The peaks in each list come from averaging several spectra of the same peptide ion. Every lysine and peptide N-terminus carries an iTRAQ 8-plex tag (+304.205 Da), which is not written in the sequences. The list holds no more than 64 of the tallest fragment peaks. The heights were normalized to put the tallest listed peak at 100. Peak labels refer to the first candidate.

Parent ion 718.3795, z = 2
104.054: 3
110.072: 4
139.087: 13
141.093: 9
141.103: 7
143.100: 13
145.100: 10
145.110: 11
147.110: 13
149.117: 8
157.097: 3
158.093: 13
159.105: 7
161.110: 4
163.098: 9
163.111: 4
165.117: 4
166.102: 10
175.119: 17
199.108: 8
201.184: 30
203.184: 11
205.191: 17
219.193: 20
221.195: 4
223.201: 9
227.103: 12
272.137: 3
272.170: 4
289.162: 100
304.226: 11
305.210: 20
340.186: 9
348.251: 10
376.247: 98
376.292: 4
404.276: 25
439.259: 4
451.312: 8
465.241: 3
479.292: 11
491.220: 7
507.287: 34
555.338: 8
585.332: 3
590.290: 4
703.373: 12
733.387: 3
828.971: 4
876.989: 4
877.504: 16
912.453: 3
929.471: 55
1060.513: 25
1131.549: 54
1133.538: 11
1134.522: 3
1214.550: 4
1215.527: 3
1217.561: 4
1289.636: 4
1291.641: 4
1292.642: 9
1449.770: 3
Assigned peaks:
y1	175.119
y3	289.162
y5	491.220
y6	590.290
y7	703.373
y9	929.471
y9^2+	465.241
y10	1060.513
b1	376.247
b2	507.287
b4	733.387
y1-NH3	158.093
y3-NH3	272.137
y9-NH3	912.453
a1	348.251
a2	479.292
int PE-CO	199.108
int PE	227.103
int PEL	340.186
int PELV	439.259
imm(M)	104.054
intact tag	305.210
Best match: AMPELVSDGGR 0.99
Modified residues: only the fixed ones | Molecular formula: C53[13C]7H102N17[15N]O20S | Calculated monoisotopic mass: 1434.7444 Da | Cleavages seen: 7 of 10 | Source protein: Phosphoribosylformylglycinamidine synthase (purL, P15254) | Residues: 511-521 | Residues the ladder does not order: P3-E4, S7-D8

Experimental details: The specimen is from Escherichia coli. The experiment used HCD for fragmentation.